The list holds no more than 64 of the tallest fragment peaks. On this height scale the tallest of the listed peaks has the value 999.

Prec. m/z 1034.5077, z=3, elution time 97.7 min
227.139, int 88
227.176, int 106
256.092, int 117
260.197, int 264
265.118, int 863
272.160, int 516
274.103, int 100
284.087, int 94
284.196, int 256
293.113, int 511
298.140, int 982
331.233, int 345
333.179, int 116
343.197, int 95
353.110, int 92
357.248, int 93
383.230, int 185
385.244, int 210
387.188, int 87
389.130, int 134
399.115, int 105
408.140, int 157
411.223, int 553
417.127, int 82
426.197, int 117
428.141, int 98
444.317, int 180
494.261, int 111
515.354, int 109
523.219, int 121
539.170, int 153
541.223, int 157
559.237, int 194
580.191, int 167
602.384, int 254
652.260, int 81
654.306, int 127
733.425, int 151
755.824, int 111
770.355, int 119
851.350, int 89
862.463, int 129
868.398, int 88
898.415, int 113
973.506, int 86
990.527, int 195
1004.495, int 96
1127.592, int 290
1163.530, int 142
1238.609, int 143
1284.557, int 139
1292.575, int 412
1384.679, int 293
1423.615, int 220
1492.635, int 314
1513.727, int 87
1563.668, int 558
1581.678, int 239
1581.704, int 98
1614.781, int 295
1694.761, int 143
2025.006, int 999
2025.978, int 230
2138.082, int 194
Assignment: YEDGDTGLIIPAEITEEQHQEMSALAIK
Probability: 99%
Could also be: none found
Calculated mass: 3100.4911 Da | Matched intensity: 65% | Bond coverage: 18 of 27 | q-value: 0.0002 | Measured neutral mass: 3100.501 Da
Assigned peaks: [(227.176, "int. LI"), (256.092, "int. GDT-H2O"), (260.197, "y2"), (265.118, "a2"), (272.160, "int. TGL"), (274.103, "int. GDT"), (284.196, "int. GLI"), (293.113, "b2"), (298.140, "int. PAE"), (331.233, "y3"), (343.197, "int. SALA"), (385.244, "int. TGLI"), (387.188, "int. DTGL"), (389.130, "int. DGDT"), (408.140, "b3"), (411.223, "int. IPAE"), (417.127, "int. EDGD"), (444.317, "y4"), (515.354, "y5"), (580.191, "b5"), (602.384, "y6"), (733.425, "y7"), (851.350, "b8"), (862.463, "y8"), (973.506, "y9-NH3"), (990.527, "y9"), (1004.495, "y18-NH3 2+"), (1127.592, "y10"), (1238.609, "y11-NH3"), (1384.679, "y12"), (1513.727, "y13"), (1614.781, "y14"), (2025.006, "y18"), (2138.082, "y19")]

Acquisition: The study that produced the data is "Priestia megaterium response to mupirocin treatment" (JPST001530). The specimen is from Priestia megaterium NBRC 15308 = ATCC 14581. Recorded for this sample: strain: NBRC 15308 (ATCC 14581). Proteolysis: trypsin. Spectra from Q Exactive.